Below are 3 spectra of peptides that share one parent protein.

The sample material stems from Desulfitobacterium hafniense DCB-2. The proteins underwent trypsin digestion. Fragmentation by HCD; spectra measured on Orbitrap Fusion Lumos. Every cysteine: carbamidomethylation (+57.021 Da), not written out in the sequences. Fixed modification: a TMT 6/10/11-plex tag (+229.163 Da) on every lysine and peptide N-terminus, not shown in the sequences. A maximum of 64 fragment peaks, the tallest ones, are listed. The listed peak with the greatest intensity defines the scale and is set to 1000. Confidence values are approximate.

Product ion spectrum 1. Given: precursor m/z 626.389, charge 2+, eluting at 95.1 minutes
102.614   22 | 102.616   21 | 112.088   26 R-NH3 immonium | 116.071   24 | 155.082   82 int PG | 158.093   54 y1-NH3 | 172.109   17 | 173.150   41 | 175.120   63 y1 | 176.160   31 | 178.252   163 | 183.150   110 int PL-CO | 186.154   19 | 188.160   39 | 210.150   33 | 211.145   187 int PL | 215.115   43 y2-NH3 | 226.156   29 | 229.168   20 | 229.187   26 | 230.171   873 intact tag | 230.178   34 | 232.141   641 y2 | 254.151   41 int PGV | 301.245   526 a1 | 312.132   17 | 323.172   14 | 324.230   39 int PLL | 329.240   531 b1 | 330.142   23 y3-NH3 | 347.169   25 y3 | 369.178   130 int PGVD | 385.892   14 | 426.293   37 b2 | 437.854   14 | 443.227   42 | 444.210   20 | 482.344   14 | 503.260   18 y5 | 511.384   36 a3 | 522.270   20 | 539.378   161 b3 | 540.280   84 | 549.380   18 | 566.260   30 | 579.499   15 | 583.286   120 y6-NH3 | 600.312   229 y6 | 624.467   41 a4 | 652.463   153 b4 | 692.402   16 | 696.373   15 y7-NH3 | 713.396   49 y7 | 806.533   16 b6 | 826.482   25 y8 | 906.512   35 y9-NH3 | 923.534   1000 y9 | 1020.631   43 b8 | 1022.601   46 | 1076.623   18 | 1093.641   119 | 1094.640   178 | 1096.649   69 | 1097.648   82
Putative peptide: VPLLPGVDGR
Confidence in the match: 99%

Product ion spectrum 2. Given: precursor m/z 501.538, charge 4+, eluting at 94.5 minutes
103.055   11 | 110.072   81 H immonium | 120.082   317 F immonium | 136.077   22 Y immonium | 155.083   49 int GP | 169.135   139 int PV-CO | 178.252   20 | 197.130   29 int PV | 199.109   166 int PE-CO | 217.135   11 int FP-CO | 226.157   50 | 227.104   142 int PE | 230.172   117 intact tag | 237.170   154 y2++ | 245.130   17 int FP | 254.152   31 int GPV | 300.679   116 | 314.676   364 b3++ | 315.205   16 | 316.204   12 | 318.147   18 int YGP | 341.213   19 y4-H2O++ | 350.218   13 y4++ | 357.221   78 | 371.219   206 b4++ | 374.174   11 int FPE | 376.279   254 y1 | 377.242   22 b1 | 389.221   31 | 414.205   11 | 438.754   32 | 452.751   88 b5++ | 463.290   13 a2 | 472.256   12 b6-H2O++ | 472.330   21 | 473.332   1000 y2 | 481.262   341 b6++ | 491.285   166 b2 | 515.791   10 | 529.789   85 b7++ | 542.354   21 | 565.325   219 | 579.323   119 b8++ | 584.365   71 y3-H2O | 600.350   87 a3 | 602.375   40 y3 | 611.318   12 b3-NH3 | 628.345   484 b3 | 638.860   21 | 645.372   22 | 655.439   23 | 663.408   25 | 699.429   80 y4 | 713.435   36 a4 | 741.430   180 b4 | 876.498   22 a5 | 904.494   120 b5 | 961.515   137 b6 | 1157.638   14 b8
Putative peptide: FNHLYGPVFPEPK
Confidence in the match: 99%

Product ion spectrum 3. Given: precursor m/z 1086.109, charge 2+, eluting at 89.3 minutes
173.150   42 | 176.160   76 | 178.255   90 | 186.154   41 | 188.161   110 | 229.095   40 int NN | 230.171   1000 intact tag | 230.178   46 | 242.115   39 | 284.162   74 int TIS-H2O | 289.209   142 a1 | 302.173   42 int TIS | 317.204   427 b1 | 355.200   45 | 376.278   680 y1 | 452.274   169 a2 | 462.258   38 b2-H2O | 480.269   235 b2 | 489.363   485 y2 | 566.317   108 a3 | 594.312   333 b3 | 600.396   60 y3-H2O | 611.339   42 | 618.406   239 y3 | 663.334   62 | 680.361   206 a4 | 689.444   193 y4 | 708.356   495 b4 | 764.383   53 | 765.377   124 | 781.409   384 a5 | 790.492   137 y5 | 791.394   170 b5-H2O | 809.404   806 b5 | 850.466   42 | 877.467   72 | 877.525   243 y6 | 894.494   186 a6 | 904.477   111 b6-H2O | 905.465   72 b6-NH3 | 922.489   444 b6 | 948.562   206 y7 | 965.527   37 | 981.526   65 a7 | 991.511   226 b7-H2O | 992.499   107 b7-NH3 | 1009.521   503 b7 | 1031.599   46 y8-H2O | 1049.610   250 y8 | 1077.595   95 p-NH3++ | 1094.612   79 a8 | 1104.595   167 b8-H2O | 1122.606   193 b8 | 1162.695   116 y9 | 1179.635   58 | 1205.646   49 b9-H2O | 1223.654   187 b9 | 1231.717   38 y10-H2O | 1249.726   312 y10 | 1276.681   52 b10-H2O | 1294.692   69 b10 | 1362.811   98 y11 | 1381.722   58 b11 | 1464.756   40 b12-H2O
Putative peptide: SYNNTISLTASTAEIK
Confidence in the match: 99%

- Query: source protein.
  Tryptophan--tRNA ligase (Dhaf_3426, B8FPL2).

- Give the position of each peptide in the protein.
  FNHLYGPVFPEPK (168-180), VPLLPGVDGR (186-195), SYNNTISLTASTAEIK (200-215).

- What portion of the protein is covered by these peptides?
  They cover 12% of the protein, 39 of its 326 residues.